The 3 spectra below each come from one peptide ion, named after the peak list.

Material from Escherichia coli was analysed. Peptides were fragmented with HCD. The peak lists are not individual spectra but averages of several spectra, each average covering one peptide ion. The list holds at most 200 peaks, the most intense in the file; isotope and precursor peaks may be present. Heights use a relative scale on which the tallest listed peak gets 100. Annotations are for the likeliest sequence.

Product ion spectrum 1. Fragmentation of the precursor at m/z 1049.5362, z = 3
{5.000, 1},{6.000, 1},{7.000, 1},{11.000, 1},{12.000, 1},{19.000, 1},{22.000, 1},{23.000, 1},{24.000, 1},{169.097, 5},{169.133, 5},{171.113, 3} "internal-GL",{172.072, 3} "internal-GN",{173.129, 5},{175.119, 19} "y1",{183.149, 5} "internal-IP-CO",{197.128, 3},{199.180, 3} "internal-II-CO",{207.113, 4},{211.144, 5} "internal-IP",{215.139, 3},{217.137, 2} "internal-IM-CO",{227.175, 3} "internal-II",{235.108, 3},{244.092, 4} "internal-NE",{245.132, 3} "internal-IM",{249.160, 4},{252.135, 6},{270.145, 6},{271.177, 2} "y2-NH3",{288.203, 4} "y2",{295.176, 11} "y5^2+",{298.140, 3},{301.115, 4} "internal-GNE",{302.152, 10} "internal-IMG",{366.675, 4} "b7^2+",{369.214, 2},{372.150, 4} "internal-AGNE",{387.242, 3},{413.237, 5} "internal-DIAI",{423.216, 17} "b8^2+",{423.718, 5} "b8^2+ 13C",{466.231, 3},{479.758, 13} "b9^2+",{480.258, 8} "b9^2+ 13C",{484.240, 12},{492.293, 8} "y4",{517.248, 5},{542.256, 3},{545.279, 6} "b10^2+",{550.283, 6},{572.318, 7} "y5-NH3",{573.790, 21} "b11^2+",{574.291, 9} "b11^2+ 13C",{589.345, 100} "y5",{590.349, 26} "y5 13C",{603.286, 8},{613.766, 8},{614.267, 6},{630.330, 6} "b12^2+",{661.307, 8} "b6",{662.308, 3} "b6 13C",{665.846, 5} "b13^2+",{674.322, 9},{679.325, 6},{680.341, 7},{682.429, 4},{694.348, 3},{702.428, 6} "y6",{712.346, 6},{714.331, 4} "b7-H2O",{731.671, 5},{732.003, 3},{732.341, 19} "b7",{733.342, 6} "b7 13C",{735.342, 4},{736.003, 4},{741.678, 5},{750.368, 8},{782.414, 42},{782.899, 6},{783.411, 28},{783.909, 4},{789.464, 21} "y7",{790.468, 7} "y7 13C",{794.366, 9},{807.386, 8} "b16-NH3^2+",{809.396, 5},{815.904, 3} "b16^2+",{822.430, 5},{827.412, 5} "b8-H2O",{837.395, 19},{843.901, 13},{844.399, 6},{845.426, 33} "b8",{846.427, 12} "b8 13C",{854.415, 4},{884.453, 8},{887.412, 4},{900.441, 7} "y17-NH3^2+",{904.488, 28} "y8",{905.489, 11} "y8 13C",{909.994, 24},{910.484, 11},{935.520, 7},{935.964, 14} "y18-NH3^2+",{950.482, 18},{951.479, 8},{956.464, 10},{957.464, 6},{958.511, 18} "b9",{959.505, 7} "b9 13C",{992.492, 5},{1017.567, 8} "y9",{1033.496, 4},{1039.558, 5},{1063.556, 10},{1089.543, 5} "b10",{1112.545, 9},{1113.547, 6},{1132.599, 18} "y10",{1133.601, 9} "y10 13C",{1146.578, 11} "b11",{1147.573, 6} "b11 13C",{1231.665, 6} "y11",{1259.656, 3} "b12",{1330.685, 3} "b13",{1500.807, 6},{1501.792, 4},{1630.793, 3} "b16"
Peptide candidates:
  GHHTDIAIIMGLAGNEP[Oxidation]ATVDIDSIPGFIR (confidence 0.99)
Mods: oxidation on P17; Source protein: L-serine dehydratase 1 (sdaA, P16095)

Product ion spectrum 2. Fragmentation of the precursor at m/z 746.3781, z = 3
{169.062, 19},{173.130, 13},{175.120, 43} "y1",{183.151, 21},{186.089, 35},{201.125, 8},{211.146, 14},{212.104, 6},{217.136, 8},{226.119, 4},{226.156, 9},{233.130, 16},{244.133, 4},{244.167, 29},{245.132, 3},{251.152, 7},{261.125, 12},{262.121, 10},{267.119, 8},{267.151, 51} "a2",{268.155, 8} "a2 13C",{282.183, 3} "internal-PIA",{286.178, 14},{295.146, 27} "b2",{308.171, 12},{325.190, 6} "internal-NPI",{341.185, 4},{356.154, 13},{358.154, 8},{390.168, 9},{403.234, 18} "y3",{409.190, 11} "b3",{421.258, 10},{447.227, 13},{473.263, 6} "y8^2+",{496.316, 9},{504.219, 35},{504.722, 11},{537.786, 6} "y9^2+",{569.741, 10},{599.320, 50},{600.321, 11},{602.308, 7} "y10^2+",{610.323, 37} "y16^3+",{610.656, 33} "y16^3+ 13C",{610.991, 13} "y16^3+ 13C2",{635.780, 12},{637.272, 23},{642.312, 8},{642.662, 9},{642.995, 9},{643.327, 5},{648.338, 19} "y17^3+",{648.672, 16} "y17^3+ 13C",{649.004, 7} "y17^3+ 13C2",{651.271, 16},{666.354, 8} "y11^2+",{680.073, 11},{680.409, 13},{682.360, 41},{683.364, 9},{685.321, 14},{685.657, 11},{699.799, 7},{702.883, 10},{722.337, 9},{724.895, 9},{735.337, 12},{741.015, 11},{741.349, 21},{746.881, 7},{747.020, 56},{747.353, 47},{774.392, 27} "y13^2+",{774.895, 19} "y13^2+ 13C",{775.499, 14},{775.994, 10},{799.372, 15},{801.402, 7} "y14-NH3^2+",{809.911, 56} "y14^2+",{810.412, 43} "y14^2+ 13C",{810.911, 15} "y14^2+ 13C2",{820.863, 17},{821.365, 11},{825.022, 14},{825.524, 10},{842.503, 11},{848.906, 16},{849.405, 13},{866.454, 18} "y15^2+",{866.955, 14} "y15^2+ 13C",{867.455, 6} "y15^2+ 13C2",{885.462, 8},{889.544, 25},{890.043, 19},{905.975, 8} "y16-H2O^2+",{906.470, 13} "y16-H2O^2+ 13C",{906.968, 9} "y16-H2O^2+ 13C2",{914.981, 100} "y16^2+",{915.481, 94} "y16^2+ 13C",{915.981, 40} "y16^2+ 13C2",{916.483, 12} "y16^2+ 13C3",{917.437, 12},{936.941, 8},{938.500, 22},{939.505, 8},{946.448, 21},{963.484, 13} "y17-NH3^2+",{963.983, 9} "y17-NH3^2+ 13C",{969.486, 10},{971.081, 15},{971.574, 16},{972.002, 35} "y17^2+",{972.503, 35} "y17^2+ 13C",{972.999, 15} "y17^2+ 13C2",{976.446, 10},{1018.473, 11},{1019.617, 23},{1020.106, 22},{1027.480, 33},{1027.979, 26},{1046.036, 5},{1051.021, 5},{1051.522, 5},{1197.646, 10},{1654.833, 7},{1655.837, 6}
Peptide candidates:
  FFNPIASEKEEGTRLDLDR (confidence 0.99)
Mods: none; Source protein: Small ribosomal subunit protein bS16 (rpsP, P0A7T3)

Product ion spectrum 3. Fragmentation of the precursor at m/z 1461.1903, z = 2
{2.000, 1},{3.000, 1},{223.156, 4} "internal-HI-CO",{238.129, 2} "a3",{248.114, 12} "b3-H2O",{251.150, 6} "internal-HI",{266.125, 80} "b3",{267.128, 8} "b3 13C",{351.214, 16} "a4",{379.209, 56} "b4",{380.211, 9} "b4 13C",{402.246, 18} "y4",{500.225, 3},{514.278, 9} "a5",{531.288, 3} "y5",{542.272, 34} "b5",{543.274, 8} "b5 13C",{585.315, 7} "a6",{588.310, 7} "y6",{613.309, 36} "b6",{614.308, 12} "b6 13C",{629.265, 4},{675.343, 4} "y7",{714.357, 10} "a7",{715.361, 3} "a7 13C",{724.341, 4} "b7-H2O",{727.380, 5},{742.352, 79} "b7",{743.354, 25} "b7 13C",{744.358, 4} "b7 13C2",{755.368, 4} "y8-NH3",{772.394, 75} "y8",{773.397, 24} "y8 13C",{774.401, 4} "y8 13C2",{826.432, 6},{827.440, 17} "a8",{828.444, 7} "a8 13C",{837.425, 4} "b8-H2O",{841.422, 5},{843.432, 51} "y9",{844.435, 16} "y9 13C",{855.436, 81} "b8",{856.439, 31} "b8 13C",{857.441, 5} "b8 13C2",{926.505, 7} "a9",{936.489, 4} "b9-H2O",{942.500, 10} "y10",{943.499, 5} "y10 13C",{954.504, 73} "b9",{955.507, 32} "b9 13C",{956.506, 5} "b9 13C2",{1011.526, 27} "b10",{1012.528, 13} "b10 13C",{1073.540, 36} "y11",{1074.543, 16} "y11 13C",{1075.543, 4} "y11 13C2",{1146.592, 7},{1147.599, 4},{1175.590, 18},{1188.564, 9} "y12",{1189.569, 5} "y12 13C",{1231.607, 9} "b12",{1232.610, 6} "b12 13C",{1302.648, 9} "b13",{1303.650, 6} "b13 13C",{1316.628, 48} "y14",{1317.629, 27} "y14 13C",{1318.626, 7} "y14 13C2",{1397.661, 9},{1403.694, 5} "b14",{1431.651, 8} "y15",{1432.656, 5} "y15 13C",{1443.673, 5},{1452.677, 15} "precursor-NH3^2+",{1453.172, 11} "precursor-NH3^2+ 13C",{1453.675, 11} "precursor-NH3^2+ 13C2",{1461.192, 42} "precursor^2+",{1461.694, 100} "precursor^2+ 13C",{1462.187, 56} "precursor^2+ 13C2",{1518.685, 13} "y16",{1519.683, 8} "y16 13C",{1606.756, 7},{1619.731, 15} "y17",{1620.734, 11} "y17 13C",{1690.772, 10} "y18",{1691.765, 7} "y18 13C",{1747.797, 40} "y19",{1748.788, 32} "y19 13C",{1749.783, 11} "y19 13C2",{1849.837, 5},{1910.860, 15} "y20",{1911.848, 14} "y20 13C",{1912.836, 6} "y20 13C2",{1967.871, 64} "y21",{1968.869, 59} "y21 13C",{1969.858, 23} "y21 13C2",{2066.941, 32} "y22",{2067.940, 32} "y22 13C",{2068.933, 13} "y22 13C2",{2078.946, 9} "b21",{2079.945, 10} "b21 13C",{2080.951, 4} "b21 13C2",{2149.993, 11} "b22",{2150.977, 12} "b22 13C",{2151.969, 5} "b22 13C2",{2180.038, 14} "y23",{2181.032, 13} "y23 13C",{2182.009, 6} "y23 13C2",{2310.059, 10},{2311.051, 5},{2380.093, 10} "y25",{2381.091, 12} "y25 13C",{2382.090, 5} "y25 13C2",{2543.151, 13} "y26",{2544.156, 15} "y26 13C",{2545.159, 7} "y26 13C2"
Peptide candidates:
  GAHIYAEIVGYGATSDGADMVAPSGEGAVR (confidence 0.99)
Mods: none; Source protein: 3-oxoacyl-[acyl-carrier-protein] synthase 1 (fabB, P0A953)